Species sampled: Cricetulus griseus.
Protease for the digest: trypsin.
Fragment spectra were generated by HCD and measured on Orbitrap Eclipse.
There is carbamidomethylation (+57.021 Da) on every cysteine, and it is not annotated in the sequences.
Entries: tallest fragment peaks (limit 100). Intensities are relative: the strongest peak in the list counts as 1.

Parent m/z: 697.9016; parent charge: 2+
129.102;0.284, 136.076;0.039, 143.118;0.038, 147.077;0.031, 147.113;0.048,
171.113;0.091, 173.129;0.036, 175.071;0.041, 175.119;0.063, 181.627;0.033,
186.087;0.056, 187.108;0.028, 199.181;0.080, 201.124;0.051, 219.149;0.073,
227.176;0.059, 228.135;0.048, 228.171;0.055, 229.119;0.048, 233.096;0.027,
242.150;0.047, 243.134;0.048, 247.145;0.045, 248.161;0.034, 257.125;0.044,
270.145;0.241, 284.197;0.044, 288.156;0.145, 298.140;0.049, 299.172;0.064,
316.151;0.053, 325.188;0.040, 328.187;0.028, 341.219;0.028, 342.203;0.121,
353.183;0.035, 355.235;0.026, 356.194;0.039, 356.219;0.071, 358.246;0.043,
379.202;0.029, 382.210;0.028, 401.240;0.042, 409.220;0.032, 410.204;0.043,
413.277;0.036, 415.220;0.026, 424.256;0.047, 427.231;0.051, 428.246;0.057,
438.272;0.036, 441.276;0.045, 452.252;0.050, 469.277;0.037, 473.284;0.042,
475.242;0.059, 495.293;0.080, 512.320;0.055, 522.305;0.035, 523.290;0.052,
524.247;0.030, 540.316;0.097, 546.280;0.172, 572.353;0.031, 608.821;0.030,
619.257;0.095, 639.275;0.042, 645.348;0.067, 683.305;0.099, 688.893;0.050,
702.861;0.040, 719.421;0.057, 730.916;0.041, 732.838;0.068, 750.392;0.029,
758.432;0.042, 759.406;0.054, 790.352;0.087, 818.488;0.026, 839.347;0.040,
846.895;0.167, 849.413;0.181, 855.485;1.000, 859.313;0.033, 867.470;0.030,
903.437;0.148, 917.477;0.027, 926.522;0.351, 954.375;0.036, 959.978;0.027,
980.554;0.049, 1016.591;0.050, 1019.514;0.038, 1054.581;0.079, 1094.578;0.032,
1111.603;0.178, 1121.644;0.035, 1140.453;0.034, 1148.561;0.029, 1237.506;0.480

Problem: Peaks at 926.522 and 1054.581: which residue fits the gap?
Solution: That is a gap of 128.059, so it matches glutamine (Q) (residue mass 128.059).

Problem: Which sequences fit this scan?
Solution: LGLGQAPLVAWNR [almost certain]

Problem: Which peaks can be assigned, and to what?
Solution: 143.118 (a2); 171.113 (b2); 175.119 (y1); 228.135 (internal GLG); 257.125 (internal GQA); 284.197 (b3); 299.172 (internal LGQ); 341.219 (b4); 356.194 (internal GLGQ); 428.246 (y7²⁺); 452.252 (b5-NH3); 469.277 (b5); 475.242 (y3); 512.320 (a6); 522.305 (b6-H2O); 523.290 (b6-NH3); 540.316 (b6); 546.280 (y4); 645.348 (y5); 688.893 (precursor-H2O²⁺); 758.432 (y6); 855.485 (y7); 926.522 (y8); 1054.581 (y9); 1094.578 (y10-NH3); 1111.603 (y10)
Probably mixed in: SSILLDVKPWDDETDMTK, 3+, precursor 698.34. Ions: 147.113 (y1); 175.071 (b2); 248.161 (y2); 288.156 (b3); 379.202 (y3); 401.240 (b4); 839.347 (y7); 954.375 (y8); 1140.453 (y9); 1237.506 (y10)